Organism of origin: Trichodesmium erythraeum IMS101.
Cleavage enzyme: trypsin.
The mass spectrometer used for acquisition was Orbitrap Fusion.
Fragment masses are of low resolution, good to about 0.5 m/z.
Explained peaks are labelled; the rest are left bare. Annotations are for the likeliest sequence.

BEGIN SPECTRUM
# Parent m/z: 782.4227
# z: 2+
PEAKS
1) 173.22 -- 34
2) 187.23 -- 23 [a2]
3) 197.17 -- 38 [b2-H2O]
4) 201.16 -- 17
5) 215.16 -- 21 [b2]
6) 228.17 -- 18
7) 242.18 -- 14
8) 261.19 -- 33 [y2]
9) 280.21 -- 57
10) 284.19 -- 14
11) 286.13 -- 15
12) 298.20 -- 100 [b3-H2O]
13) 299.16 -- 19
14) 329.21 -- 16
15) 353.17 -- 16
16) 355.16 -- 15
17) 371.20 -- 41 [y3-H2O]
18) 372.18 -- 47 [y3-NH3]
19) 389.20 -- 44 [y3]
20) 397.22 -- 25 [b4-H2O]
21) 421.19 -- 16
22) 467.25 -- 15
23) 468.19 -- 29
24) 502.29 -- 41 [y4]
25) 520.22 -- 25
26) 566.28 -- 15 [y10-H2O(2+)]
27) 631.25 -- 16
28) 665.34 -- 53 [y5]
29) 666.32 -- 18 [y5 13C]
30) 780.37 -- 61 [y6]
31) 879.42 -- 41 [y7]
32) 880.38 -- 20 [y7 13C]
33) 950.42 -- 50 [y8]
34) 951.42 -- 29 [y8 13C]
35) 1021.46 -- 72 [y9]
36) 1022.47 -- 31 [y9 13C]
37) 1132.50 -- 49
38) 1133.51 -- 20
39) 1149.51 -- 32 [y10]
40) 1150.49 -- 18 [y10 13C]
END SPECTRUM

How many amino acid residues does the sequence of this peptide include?
A total of 14 residues.

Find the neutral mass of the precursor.
The neutral mass is 1562.831 Da, from (m/z − 1.00728) × 2.

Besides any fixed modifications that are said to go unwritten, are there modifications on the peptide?
The answer is no.

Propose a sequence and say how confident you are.
ITTVQAAVDYIQNK, probability 0.99

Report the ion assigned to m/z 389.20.
Assignment for m/z 389.20: y3, i.e. the last 3 residues (QNK), charge 1+.

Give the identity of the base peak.
The ion b3-H2O accounts for m/z 298.20: the first 3 residues (ITT), charge 1+ after loss of water.